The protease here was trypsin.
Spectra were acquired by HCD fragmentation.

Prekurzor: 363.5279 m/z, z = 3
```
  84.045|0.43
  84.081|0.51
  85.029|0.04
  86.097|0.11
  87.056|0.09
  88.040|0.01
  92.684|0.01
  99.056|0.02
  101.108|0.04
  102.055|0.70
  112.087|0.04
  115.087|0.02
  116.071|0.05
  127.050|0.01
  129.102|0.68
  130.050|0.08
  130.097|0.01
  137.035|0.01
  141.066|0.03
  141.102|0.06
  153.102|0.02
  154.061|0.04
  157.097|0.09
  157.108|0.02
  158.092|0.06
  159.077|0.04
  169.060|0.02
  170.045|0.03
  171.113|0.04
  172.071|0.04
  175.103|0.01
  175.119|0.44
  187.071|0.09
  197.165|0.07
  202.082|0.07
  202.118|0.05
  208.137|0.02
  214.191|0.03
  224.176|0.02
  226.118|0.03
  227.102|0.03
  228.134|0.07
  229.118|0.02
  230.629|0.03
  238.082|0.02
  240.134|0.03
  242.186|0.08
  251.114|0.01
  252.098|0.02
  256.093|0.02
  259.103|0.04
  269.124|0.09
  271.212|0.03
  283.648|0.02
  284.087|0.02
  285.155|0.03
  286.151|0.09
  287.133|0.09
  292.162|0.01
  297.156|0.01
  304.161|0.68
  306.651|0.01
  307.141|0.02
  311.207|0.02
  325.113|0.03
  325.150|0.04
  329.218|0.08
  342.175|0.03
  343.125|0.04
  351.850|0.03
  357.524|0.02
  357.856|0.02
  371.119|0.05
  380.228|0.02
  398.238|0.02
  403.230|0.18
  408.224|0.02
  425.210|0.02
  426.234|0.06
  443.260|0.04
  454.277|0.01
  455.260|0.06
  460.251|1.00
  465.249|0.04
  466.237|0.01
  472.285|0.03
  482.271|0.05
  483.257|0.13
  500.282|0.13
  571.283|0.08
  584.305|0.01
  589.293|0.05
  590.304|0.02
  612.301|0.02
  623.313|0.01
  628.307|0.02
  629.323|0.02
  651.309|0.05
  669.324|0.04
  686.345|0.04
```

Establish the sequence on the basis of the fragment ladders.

The precursor sits at m/z 363.5279 with charge 3+, so the neutral mass is 1087.562 Da.

y ladder as read from the C-terminus, with water plus a proton (19.018) as the base:
y1 175.119: +156.101 = R
y2 304.161: +129.042 = E
y3 403.230: +99.069 = V
y4 460.251: +57.021 = G
y5 589.293: +129.042 = E
End of the y ladder to MH+: 499.28 = a gap of unknown composition

b-ion series, N-terminus onward, starting at 1.007 (a proton):
b2 242.186: +241.179 = a gap, perhaps K + L/I
b3 329.218: +87.032 = S
b4 443.260: +114.042 = N
b5 500.282: +57.022 = G
b6 629.323: +129.041 = E
b7 686.345: +57.022 = G
MH+ minus water minus the last b ion: 384.21 = a gap of unknown composition

The steps fix (241.179 Da)SNGEGVER, where a mass stands for residues that they leave open.

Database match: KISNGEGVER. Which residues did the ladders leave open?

241.179: KI, 241.179 by calculation
Its calculated mass is 1087.562 Da, and the precursor gives 1087.562.

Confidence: firm
Ions assigned: 84.045: E-18 immonium, 84.081: K-17 immonium, 86.097: L/I immonium, 87.056: N immonium, 101.108: a_1, 102.055: E immonium, 112.087: R-17 immonium, 129.102: internal GV-28, 157.097: internal GV, 157.108: y_1-18, 158.092: y_1-17, 159.077: internal GE-28, 169.060: internal GE-18, 172.071: internal NG, 175.119: y_1, 187.071: internal GE, 202.082: internal SN, 202.118: y_3^2+, 214.191: a_2, 224.176: b_2-18, 229.118: internal VE, 230.629: y_4^2+, 242.186: b_2, 259.103: internal SNG, 286.151: y_2-18, 287.133: y_2-17, 304.161: y_2, 306.651: b_6-17^2+, 311.207: b_3-18, 329.218: b_3, 357.524: p-18^3+, 357.856: p-18^3+ iso1, 403.230: y_3, 426.234: b_4-17, 443.260: b_4, 460.251: y_4, 472.285: a_5, 482.271: b_5-18, 483.257: b_5-17, 500.282: b_5, 571.283: y_5-18, 589.293: y_5, 612.301: b_6-17, 628.307: y_6-18, 629.323: b_6, 669.324: b_7-17, 686.345: b_7